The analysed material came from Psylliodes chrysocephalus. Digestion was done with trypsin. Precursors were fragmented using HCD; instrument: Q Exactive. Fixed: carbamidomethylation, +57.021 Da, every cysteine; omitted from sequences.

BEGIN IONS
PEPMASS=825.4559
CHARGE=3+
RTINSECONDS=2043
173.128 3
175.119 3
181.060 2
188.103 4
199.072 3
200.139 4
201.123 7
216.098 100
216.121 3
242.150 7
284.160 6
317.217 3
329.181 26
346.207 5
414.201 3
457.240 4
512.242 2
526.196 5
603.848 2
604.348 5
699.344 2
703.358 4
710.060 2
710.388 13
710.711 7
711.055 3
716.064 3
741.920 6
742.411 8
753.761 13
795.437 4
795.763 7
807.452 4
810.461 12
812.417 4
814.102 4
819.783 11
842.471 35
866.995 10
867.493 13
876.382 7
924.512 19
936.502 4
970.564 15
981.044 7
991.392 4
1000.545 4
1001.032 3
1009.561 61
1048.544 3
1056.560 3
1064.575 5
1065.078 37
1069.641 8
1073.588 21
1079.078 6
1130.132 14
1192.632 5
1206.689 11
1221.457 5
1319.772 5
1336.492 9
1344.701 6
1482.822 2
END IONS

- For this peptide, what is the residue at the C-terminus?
  Lysine, symbol K.

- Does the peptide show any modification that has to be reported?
  Nope.

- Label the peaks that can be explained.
  a2 (188.10) | b2-NH3 (199.07) | b2 (216.10) | IQ internal (242.15) | y3 (317.22) | b3 (329.18) | b4 (457.24) | y11^2 (603.85) | b12^2 (703.36) | y19^3 (716.06) | y13^2 (741.92) | y20^3 (753.76) | y14^2 (810.46) | p-NH3^3 (819.78) | y8 (842.47) | y15^2 (867.00) | y15^2 isotope (867.49) | y16^2 (924.51) | y9 (970.56) | y17^2 (981.04) | y18-H2O^2 (1000.55) | y18^2 (1009.56) | y19-H2O^2 (1064.58) | y19-NH3^2 (1065.08) | y10 (1069.64) | y19^2 (1073.59) | y20^2 (1130.13) | y11 (1206.69) | y12 (1319.77) | y13 (1482.82)

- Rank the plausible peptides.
  - TNIQGLDIHYIHVKPAQTQGIK: firm